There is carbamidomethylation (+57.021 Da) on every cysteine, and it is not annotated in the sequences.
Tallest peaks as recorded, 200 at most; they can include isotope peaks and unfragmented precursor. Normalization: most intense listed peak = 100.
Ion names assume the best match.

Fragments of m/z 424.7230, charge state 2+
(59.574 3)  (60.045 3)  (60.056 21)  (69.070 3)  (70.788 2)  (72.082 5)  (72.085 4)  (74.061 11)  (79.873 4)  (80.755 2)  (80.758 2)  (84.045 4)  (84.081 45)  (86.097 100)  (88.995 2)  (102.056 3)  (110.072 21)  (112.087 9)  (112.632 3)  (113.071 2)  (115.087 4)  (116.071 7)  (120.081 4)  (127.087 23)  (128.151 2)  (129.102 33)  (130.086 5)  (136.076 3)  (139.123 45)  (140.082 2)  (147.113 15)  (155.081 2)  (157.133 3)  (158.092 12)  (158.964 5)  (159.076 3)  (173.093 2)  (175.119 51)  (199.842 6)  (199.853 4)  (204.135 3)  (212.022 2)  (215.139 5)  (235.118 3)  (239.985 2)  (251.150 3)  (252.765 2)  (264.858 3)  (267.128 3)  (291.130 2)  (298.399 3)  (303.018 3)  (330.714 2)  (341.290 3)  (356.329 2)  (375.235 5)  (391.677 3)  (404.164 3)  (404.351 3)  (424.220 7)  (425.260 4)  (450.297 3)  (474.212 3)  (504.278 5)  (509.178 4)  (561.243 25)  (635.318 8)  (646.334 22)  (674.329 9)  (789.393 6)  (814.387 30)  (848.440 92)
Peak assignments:
* 175.119 = y1+
* 375.235 = y3+
* 474.212 = b4+
* 561.243 = b5+
* 674.329 = b6+
* 158.092 = y1-NH3+
* 102.056 = a1+
* 646.334 = a6+
* 848.440 = precursor+
* 60.045 = imm. S
* 84.045 = imm. E-H2O
* 86.097 = imm. L/I
* 112.087 = imm. R-NH3
Match: EMRGSLR [65%]; other [35%]

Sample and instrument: Taxonomy: Schistosoma mansoni. The sample: material: esophageal fragment; time: adult, 45 days after mouse infection. Enzyme: trypsin.